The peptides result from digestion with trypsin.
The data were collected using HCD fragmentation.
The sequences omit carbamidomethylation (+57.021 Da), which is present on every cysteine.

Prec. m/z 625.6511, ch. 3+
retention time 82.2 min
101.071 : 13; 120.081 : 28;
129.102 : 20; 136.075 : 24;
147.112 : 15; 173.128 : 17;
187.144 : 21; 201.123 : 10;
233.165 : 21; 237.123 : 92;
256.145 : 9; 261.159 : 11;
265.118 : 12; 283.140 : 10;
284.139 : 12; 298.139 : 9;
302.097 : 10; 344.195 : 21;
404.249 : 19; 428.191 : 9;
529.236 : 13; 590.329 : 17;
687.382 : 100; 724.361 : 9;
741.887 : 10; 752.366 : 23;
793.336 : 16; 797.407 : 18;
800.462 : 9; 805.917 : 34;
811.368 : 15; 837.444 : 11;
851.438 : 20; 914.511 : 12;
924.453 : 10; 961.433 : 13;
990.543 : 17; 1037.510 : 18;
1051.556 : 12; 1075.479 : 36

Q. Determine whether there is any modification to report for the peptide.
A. No, nothing to report.

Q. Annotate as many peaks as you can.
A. 147.112 y1, 404.249 y4, 590.329 y5, 687.382 y6, 344.195 y6++, 800.462 y7, 914.511 y8, 741.887 y13++, 805.917 y14++, 265.118 b2, 961.433 b8, 1075.479 b9, 129.102 y1-H2O, 797.407 y14-NH3++, 529.236 b9-H2O++, 237.123 a2, 173.128 int(SL-CO), 201.123 int(SL), 256.145 int(PW-CO), 283.140 int(PAN), 284.139 int(PW), 428.191 int(PWGS), 101.071 immonium Q, 136.075 immonium Y

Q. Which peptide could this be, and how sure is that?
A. {"TYQERDPANLPWGSLK": "99%"}

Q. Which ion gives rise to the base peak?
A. m/z 687.382 corresponds to y6, i.e. the last 6 residues (PWGSLK), charge 1+.

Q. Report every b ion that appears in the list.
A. b2, b8 and b9.

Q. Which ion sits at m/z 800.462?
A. m/z 800.462 is labelled y7, which refers to the last 7 residues (LPWGSLK), charge 1+.